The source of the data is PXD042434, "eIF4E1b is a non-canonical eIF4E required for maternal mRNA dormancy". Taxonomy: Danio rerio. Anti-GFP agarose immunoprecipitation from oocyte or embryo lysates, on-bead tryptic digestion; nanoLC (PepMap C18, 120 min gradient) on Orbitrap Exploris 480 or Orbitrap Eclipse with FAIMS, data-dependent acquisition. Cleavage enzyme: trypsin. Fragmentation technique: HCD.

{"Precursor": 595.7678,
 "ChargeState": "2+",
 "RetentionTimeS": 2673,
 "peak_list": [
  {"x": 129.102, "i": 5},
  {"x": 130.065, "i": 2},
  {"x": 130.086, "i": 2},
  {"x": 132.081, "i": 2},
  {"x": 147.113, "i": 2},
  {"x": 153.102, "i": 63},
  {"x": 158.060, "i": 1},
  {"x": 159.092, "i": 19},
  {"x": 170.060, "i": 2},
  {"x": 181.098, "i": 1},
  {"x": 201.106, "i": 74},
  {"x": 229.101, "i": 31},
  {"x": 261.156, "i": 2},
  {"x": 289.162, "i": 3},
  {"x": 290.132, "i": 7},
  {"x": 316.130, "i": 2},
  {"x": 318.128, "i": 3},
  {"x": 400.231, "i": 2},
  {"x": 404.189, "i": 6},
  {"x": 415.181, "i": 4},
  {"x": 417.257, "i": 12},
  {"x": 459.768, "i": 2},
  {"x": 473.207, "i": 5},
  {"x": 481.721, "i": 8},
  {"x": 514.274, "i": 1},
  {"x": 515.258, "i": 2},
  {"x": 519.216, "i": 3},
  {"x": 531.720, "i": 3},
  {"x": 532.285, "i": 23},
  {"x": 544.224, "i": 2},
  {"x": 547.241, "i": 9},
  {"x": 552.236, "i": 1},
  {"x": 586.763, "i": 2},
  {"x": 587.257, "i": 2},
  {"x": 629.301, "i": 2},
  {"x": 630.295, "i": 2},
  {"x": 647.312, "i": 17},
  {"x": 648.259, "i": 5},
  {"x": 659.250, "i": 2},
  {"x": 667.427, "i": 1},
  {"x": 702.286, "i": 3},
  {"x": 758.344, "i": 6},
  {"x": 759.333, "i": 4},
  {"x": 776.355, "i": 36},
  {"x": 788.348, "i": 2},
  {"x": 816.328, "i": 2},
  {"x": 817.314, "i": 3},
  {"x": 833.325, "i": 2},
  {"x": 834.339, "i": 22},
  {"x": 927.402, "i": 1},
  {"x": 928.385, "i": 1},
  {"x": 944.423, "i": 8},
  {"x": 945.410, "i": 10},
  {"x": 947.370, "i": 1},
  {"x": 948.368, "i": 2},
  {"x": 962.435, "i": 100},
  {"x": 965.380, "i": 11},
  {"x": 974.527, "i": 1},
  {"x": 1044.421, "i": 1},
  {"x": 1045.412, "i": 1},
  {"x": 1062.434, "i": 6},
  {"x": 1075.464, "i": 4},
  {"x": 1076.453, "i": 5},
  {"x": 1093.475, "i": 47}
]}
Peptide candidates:
* PMWEDDRNK	confident, 99%
Mods: none
Mass error: +2.0 ppm
Intensity explained: 75%
Bond coverage: 8 of 8
Protein: Eukaryotic translation initiation factor 4E family member 1c isoform X1 (eif4e1c, A0AC58H109)
Protein positions: 113-121
Precursor neutral mass: 1189.521 Da
Fragment assignments: {"129.102": "y1-18", "130.086": "y1-17", "147.113": "y1", "159.092": "immonium W", "201.106": "a2", "229.101": "b2", "261.156": "y2", "290.132": "internal MW-28", "316.130": "internal WE", "318.128": "internal MW", "400.231": "y3-17", "415.181": "b3", "417.257": "y3", "473.207": "y7-17(2+)", "481.721": "y7(2+)", "514.274": "y4-18", "515.258": "y4-17", "532.285": "y4", "544.224": "b4", "547.241": "y8(2+)", "586.763": "parent-18(2+)", "587.257": "parent-17(2+)", "629.301": "y5-18", "647.312": "y5", "659.250": "b5", "758.344": "y6-18", "759.333": "y6-17", "776.355": "y6", "944.423": "y7-18", "945.410": "y7-17", "962.435": "y7", "1044.421": "b8", "1075.464": "y8-18", "1076.453": "y8-17", "1093.475": "y8"}